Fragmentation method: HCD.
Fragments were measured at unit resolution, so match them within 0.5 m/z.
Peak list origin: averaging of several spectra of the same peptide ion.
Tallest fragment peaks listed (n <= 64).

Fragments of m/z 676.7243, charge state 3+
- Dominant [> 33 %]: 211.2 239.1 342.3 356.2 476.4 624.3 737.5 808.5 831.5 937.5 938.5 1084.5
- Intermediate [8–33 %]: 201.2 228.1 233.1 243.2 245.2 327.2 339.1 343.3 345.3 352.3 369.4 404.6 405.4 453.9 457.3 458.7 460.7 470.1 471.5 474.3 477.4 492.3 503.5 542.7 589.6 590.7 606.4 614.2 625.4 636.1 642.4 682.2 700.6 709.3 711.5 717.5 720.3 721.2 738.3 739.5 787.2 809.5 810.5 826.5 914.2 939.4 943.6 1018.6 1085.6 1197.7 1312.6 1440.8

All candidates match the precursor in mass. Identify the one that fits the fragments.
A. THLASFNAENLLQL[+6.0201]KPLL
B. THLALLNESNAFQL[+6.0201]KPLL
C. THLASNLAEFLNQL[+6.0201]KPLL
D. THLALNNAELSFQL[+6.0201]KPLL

THLASNLAEFLNQL[+6.0201]KPLL (C). Counting the matched b and y ions gives 10 for A, 8 for B, 18 for C and 9 for D.

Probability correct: 99%
Interpreted peaks:
  245.2 y2
  342.3 y3
  717.5 y6
  831.5 y7
  239.1 b2
  352.3 b3
  624.3 b6
  737.5 b7
  369.4 b7 2+
  808.5 b8
  937.5 b9
  1084.5 b10
  542.7 b10 2+
  1197.7 b11
  492.3 b5-H2O
  606.4 b6-H2O
  711.5 b13-H2O 2+
  211.2 a2
  720.3 b13 2+ or b7-NH3
  625.4 b6 isotope
  738.3 b7 isotope
  809.5 b8 isotope
  938.5 b9 isotope
  1085.6 b10 isotope